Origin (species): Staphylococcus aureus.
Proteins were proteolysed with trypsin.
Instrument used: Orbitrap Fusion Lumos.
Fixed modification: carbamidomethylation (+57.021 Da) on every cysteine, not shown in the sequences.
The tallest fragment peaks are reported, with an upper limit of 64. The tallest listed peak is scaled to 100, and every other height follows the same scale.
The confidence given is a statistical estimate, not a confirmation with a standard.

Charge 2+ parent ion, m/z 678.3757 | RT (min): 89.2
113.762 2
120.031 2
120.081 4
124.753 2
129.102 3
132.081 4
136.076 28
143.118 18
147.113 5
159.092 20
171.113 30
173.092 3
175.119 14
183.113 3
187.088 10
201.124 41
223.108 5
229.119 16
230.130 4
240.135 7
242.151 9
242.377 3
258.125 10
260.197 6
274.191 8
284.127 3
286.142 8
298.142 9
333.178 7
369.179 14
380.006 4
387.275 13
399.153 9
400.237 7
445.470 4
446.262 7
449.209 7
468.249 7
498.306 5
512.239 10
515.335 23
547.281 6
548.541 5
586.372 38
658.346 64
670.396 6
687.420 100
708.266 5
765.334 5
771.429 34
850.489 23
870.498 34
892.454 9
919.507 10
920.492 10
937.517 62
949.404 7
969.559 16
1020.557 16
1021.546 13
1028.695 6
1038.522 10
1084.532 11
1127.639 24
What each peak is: 129.102 y1-18 | 147.113 y1 | 201.124 a2 | 229.119 b2 | 260.197 y2 | 284.127 int(PDA) | 286.142 b3 | 369.179 b4-18 | 399.153 int(PDAD) | 446.262 y4 | 468.249 b5-18 | 512.239 int(PDADL) | 658.346 y6 | 771.429 y7 | 870.498 y8 | 969.559 y9 | 1127.639 y11
Top candidate: DIGTVVLPDADLK
Assignment confidence: near certain
Modifications: none | Theoretical neutral mass: 1354.7344 Da | Mass error: +1.8 ppm | Share of listed intensity explained: 33% | Bonds covered: 9 of 12